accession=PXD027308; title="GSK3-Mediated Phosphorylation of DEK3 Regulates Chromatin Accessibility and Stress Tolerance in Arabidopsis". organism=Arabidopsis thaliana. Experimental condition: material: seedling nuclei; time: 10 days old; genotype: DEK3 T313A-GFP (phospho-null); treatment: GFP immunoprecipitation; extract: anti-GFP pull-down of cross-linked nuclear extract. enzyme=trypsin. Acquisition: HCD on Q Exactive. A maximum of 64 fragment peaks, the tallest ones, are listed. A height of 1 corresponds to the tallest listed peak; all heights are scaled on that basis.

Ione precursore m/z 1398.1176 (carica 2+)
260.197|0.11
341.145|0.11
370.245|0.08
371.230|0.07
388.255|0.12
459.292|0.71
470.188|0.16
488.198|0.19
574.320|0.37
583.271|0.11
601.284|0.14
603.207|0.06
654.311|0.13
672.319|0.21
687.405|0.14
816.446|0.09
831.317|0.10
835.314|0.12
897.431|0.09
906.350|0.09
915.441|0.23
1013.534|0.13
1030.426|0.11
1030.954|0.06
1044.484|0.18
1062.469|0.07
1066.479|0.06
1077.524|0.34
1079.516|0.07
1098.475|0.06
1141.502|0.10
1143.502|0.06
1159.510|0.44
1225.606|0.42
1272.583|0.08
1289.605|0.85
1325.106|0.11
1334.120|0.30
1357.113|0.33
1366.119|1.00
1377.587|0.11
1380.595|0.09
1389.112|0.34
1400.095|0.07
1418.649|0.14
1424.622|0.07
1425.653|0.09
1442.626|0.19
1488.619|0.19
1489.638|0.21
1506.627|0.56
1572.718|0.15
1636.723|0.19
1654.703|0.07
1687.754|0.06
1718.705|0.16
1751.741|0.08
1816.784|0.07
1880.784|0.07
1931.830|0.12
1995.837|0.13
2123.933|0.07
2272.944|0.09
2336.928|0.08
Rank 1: ETQELAKDEDM[Oxidation]AEPDNM[Oxidation]EIDAQIK
Confidence in the match: 0.99
Mods: oxidation on M11 and oxidation on M17; Formula: C113H183N29O49S2; Theoretical neutral mass: 2794.2161 Da; Intensity explained: 78%; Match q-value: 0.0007
Marked peaks:
260.197,y2
388.255,y3
459.292,y4
574.320,y5
687.405,y6
816.446,y7
1077.524,y9
1289.605,y11
1418.649,y12
1636.723,y14
1751.741,y15
1880.784,y16
488.198,b4
601.284,b5
672.319,b6
915.441,b8
1044.484,b9
1159.510,b10
1377.587,b12
1506.627,b13
1718.705,b15
2336.928,b20
370.245,y3-H2O
371.230,y3-NH3
1225.606,y11-CH4SO
1272.583,y11-NH3
1572.718,y14-CH4SO
1687.754,y15-CH4SO
1816.784,y16-CH4SO
341.145,b3-H2O
470.188,b4-H2O
583.271,b5-H2O
654.311,b6-H2O
897.431,b8-H2O
1141.502,b10-H2O
1442.626,b13-CH4SO
1488.619,b13-H2O
1654.703,b15-CH4SO
2272.944,b20-CH4SO
1366.119,parent-CH4SO++
1389.112,parent-H2O++
603.207,internal-PDNM[Oxidation]E